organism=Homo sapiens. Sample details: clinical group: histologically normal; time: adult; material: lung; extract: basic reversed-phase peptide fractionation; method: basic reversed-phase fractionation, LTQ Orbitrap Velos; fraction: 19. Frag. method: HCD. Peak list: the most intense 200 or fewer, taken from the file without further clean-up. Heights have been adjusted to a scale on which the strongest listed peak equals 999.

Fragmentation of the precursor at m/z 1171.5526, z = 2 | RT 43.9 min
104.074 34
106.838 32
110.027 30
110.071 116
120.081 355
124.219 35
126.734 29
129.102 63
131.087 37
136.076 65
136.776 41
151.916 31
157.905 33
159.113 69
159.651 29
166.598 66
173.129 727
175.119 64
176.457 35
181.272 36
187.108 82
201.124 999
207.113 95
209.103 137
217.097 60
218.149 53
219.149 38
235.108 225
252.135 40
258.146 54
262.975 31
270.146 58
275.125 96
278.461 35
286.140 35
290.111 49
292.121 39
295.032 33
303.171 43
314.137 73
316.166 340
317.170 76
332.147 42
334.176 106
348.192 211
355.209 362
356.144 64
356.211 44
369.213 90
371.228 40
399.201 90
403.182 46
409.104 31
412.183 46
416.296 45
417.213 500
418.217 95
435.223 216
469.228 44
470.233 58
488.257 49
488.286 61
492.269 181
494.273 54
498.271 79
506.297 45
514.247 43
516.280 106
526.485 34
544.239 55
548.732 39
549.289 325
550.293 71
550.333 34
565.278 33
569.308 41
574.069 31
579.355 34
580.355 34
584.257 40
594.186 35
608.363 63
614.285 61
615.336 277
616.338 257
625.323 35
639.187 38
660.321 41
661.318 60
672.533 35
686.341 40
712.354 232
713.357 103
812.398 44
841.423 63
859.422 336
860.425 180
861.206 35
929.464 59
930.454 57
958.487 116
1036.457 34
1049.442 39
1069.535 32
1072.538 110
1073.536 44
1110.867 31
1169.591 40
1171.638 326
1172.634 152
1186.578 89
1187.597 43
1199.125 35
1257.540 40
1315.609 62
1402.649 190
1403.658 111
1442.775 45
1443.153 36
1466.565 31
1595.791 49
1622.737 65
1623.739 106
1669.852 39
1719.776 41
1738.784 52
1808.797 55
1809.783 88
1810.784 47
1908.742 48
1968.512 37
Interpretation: TVFSVADGYSENNVFYGHHAK (0.99)
Modifications: none
Formula: C106H148N28O33
Bonds covered: 16 of 20
Protein: WD repeat-containing protein 1 (WDR1, O75083)
Location: 514-534
Residues whose order the peaks leave open: T1-V2, A6-D7, G8-Y9, A20-K21
Ion assignments: {"218.15": "y2", "355.21": "y3", "492.27": "y4", "549.29": "y5", "712.35": "y6", "859.42": "y7", "958.49": "y8", "1072.54": "y9", "1186.58": "y10", "1315.61": "y11", "1402.65": "y12", "1622.74": "y14", "1808.80": "y16", "201.12": "b2", "348.19": "b3", "435.22": "b4", "129.10": "y1-H2O", "417.21": "b4-H2O", "516.28": "b5-H2O", "173.13": "a2", "159.11": "internal-SV-CO", "187.11": "internal-SV", "207.11": "internal-FS-CO", "209.10": "internal-HA", "217.10": "internal-FS-H2O", "235.11": "internal-FS", "258.15": "internal-SVA", "275.13": "internal-HH", "286.14": "internal-VAD", "316.17": "internal-VFS-H2O", "332.15": "internal-GHH", "334.18": "internal-VFS", "403.18": "internal-GHHA", "110.07": "immonium H", "120.08": "immonium F", "136.08": "immonium Y", "317.17": "internal-VFS-H2O M+1", "356.21": "y3 M+1", "418.22": "b4-H2O M+1", "550.29": "y5 M+1", "713.36": "y6 M+1", "860.43": "y7 M+1", "1073.54": "y9 M+1", "1403.66": "y12 M+1", "1623.74": "y14 M+1"}